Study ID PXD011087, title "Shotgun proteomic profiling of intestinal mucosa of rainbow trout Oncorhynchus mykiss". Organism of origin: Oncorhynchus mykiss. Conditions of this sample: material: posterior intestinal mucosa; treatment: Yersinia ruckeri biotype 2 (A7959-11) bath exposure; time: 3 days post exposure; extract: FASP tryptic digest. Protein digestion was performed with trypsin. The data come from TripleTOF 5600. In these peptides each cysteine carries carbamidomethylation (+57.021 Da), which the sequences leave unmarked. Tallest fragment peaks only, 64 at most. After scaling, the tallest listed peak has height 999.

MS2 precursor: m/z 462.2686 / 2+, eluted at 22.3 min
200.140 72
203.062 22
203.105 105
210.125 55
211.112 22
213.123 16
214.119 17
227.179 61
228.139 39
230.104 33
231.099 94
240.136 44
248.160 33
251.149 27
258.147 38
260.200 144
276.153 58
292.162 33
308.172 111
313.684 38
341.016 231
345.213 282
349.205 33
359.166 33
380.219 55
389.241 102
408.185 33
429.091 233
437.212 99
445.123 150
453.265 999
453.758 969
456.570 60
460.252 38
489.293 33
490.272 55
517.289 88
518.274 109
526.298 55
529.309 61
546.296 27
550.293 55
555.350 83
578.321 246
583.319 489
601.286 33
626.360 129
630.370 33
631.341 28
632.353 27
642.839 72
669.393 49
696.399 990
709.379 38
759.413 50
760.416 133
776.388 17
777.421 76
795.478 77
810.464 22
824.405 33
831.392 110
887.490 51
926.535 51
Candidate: QVIGHLEK
Posterior probability: 0.99
Close rivals: n/a
Mods: none; Precursor error: -1.0 ppm; Intensity explained: 59%; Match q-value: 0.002; Protein match: Cytosolic non-specific dipeptidase (LOC110496332, A0A8C7VUS7); Neutral mass: 922.523 Da; Order not fixed by the main ion series: none
Identified fragments: [(200.140, "a2"), (210.125, "b2-H2O"), (251.149, "int(HL)"), (258.147, "y2-H2O"), (276.153, "y2"), (292.162, "y5(2+)"), (308.172, "int(IGH)"), (389.241, "y3"), (437.212, "int(GHLE)"), (453.265, "precursor-H2O(2+)"), (453.758, "precursor-NH3(2+)"), (517.289, "b5-H2O"), (518.274, "b5-NH3"), (526.298, "y4"), (583.319, "y5"), (630.370, "b6-H2O"), (696.399, "y6"), (759.413, "b7-H2O"), (777.421, "b7"), (795.478, "y7")]